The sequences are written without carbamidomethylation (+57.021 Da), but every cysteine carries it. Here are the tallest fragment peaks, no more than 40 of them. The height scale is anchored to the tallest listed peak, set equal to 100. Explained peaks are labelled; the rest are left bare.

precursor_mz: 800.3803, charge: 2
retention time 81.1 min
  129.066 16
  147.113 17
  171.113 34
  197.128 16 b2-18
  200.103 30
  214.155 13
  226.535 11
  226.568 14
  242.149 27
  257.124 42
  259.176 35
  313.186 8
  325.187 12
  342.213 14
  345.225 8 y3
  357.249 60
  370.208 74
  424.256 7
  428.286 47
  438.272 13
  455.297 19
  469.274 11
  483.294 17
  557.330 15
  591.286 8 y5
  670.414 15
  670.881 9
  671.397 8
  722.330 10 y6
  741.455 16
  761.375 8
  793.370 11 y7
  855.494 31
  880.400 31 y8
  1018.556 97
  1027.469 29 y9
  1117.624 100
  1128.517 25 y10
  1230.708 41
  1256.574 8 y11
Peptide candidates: {"ITEQTFSAMMDAVR": "90%"}
Precursor mass error: +1.7 ppm | Backbone bonds with an ion: 8 of 13 | Protein match: Oligoendopeptidase, pepF/M3 family (Ferpe_1906, H9UEL2) | Residues: 253-266 | Organism: Fervidobacterium pennivorans
Another precursor seems to contribute: LGAQIVYNALEAPIK [z=2] - 147.113 (y1); 171.113 (b2); 242.149 (b3); 357.249 (y3); 370.208 (b4); 428.286 (y4); 483.294 (b5); 557.330 (y5); 670.414 (y6); 741.455 (y7); 855.494 (y8); 1018.556 (y9); 1117.624 (y10); 1230.708 (y11)

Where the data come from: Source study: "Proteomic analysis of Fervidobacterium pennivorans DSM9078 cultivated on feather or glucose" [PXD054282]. The sample originates from Fervidobacterium pennivorans DSM 9078. Experimental condition: strain: DSM 9078; genome: CP003260. Digestion of the proteins employed trypsin. Recorded on Orbitrap Exploris 480.